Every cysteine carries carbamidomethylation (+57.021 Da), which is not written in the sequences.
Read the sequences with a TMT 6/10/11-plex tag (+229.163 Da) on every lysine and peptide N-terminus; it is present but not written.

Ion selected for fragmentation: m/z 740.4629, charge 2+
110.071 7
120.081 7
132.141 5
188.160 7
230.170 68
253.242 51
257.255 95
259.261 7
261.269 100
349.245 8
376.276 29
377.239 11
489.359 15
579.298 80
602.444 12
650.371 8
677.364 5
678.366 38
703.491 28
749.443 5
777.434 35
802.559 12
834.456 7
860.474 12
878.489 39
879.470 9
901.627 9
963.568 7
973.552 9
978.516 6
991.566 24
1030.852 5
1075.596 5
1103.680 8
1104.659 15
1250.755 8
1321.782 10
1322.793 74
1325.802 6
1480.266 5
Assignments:
120.081  imm F
230.170  intact tag
349.245  a1
376.276  y1
377.239  b1
489.359  y2
579.298  b3
602.444  y3
650.371  a4
678.366  b4
703.491  y4
749.443  a5
777.434  b5
802.559  y5
860.474  b6-18
878.489  b6
901.627  y6
963.568  a7
973.552  b7-18
991.566  b7
1103.680  y8
1104.659  b8
Sequence: FSDVVTLIK
How sure: 99%
Alternative assignments: n/a
Modifications: only the fixed ones
Chemical formula: C64[13C]8H120N12[15N]2O18
Theoretical neutral mass: 1478.9114 Da
Explained intensity: 54%
Bonds covered: 7 of 8
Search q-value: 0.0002
Protein: type I protein arginine methyltransferase (MGAL_10B094014, A0A8B6E7Z6)
Residues: 118-126
Taxon: Mytilus galloprovincialis
Order not shown by the fragments: S2-D3

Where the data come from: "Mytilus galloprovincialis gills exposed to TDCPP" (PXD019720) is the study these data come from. Species of origin: Mytilus galloprovincialis. Experimental condition: run type: fraction series; material: gills; mixed conditions: control, solvent control (acetone) and TDCPP 10 µg/L at 7 and 28 days; extract: high pH reversed-phase peptide fraction; fraction: fraction 7. Digestion was done with trypsin. Note that the instrument was LTQ Orbitrap Elite.